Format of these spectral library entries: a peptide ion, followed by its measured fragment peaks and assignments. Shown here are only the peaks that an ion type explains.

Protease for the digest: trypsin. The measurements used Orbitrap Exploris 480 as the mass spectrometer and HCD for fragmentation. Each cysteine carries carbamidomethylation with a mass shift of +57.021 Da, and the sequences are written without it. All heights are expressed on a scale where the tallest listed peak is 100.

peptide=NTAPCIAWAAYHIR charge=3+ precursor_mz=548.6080
110.071  62 Imm-H; 136.076  57 Imm-Y; 159.092  43 Imm-W; 175.119  39 y1; 188.103  46 a2
198.087  28 b2-H2O; 199.072  17 b2-NH3; 216.098  100 b2; 269.125  22 b3-H2O; 371.174  37 internal PCI
425.262  23 y3; 442.210  36 internal APCI; 453.233  36 y11(3+); 588.322  36 y4; 630.821  15 y10(2+)
659.362  60 y5; 679.344  70 y11(2+); 730.400  89 y6; 916.479  91 y7; 987.516  90 y8
1100.599  39 y9; 1260.630  19 y10
Certainty: very strong, 99%

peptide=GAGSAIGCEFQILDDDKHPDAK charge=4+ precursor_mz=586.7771
101.071  92 a2; 102.055  24 Imm-E; 120.081  86 Imm-F; 129.066  59 b2; 129.102  43 y1-H2O
133.043  11 Imm-C(cam); 147.113  17 y1; 157.134  40 internal AI-CO; 185.128  16 internal AI; 186.087  16 b3
198.087  34 internal AGS-H2O; 200.139  100 y2-H2O; 201.123  12 y2-NH3; 216.098  16 internal AGS; 218.059  26 internal GC
218.150  53 y2; 273.119  13 b4; 276.133  18 internal FQ; 326.145  19 b5-H2O; 344.156  16 b5
347.102  19 internal GCE; 430.229  54 y4; 439.230  13 b6-H2O; 457.238  11 b6; 520.736  24 y9(2+)
567.288  18 y5; 577.277  50 y10(2+); 633.819  43 y11(2+); 688.844  15 y12-H2O(2+); 689.338  40 y12-NH3(2+)
697.849  21 y12(2+); 771.383  31 y13(2+); 785.324  11 b9-H2O; 803.339  12 b9; 810.412  12 y7
835.899  28 y14(2+); 915.921  15 y15(2+); 935.425  11 y16-H2O(2+); 944.432  64 y16(2+); 1040.464  29 y9
1153.549  28 y10; 1266.629  12 y11
Certainty: very strong, 99%

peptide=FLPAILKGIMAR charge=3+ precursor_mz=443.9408
120.080  100 Imm-F; 175.118  11 y1; 233.164  67 a2; 261.160  15 b2; 357.221  18 y10(3+)
377.198  8 y3; 486.803  19 y9(2+); 535.329  44 y10(2+); 547.305  23 y5; 675.396  18 y6
788.484  13 y7
Certainty: very strong, 99%

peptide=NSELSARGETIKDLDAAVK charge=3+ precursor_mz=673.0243
102.055  21 Imm-E; 129.102  77 y1-H2O; 130.086  28 y1-NH3; 147.113  68 y1; 174.087  35 a2
202.082  54 b2; 246.182  19 y2; 313.114  14 b3-H2O; 331.125  31 b3; 388.255  28 y4
430.249  23 y8(2+); 537.317  11 y10(2+); 616.369  15 y6; 635.010  27 y18(3+); 667.024  28 parent-H2O(3+)
667.350  100 parent-NH3(3+); 701.352  15 b13(2+); 731.392  47 y7; 743.917  11 y14(2+); 787.430  56 y15(2+)
815.406  25 b8; 835.463  9 y16-NH3(2+); 843.974  68 y16(2+); 850.931  8 b16(2+); 859.488  33 y8
886.447  13 b17(2+); 899.487  38 y17-H2O(2+); 908.494  66 y17(2+); 943.495  22 y18-NH3(2+); 952.009  28 y18(2+)
1045.492  19 b10; 1158.572  36 b11
Certainty: very strong, 99%